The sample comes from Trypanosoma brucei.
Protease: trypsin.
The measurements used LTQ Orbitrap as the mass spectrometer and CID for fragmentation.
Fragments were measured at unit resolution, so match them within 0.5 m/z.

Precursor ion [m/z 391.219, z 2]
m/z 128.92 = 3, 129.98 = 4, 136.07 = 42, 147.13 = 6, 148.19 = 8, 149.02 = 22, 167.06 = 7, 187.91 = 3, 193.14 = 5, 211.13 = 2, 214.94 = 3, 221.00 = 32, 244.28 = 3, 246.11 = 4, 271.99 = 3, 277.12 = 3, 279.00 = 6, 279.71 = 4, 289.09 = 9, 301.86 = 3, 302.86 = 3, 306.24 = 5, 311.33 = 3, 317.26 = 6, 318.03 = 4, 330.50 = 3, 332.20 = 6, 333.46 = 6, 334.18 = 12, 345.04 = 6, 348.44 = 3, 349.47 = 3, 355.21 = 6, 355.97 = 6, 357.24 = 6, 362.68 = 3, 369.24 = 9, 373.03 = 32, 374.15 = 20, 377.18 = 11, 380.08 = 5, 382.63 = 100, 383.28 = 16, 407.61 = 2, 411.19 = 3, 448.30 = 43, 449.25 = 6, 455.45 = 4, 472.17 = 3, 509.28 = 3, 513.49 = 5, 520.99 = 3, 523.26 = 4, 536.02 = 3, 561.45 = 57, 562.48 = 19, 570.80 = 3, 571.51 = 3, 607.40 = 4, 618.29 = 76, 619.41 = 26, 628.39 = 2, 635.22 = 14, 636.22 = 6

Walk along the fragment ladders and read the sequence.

Precursor at m/z 391.219 and 2+, hence neutral mass 780.423 Da.

Take water plus a proton (19.018) as the start and read the y series from the C-terminus:
y1 147.13: +128.11 = K/Q
y2 246.11: +98.98 = V
y3 317.26: +71.15 = A
y4 448.30: +131.04 = M
y5 561.45: +113.15 = L/I
y6 618.29: +56.84 = G
Step from the final y ion to the whole peptide (MH+): 163.14 = Y

b ladder, read from the N-terminal end, beginning with a proton (1.007):
b2 221.00: +219.99 = a gap that fits G + Y (order open)
b3 334.18: +113.18 = L/I
b? 635.22: +301.04 = a gap that fits D + W (order open)
From the final b ion to the full peptide (MH+, water subtracted): 128.20 = K/Q

Sequence matched: YGIMAVK (theoretical mass 780.420 Da). Note that the steps do not separate L from I or K from Q.

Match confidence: 0.99
Assigned peaks:
p-H2O 2+ 382.63
y6 618.29
y5 561.45
y4 448.30
b2 221.00
y6 M+1 619.41
y5 M+1 562.48
b6 635.22
b3 334.18
y3 317.26
y4 M+1 449.25
b6 M+1 636.22
y1 147.13
a3 306.24
a2 193.14
y2 246.11